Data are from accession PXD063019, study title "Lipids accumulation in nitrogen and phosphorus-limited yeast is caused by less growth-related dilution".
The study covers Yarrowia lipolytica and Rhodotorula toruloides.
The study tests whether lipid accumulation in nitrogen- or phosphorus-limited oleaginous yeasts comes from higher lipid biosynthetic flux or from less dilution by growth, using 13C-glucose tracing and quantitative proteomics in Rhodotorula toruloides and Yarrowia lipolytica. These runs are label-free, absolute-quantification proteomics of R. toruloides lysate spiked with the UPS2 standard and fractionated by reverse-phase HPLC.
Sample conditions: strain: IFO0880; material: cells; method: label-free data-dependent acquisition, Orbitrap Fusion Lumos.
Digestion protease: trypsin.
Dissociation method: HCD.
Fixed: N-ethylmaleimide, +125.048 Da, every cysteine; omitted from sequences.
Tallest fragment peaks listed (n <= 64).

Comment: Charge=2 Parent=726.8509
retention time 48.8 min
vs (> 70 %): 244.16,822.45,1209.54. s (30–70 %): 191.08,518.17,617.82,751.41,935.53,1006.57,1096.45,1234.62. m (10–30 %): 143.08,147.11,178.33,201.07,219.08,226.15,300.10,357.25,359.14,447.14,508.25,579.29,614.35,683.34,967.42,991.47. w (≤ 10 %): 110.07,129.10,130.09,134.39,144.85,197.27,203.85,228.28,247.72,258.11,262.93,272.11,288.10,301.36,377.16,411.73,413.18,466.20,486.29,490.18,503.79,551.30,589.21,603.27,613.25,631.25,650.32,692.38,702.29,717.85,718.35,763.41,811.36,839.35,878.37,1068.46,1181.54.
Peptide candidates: {"SMCAIAHQELPK": "99%"}
Modified residues: only the fixed ones
Chemical formula: C62H101N17O19S2
Monoisotopic mass: 1451.6901 Da
Error: -2.0 ppm
Observed mass: 1451.687 Da
Order not fixed by the main ion series: none
Fragment ions:
y2 244.16
y7 822.45
b10 1209.54
y10(2+) 617.82
y6 751.41
y10 1234.62
b9 1096.45
y8 935.53
b4 518.17
a2 191.08
y9 1006.57
b3 447.14
b2-H2O 201.07
b2 219.08
internal CA 300.10
y2-H2O 226.15
y5 614.35
y3 357.25
y11(2+) 683.34
b8 967.42
y1 147.11
internal HQEL 508.25
b7 839.35
a10 1181.54
y1-H2O 129.10
internal AHQE 466.20
y9(2+) 503.79
internal CA-CO 272.11
a7 811.36
y4 486.29
precursor-H2O(2+)+i 718.35
internal CAI 413.18
precursor-H2O(2+) 717.85
b5-H2O 613.25
b6 702.29
a9 1068.46
a4 490.18
y1-NH3 130.09
imm. H 110.07
internal QE 258.11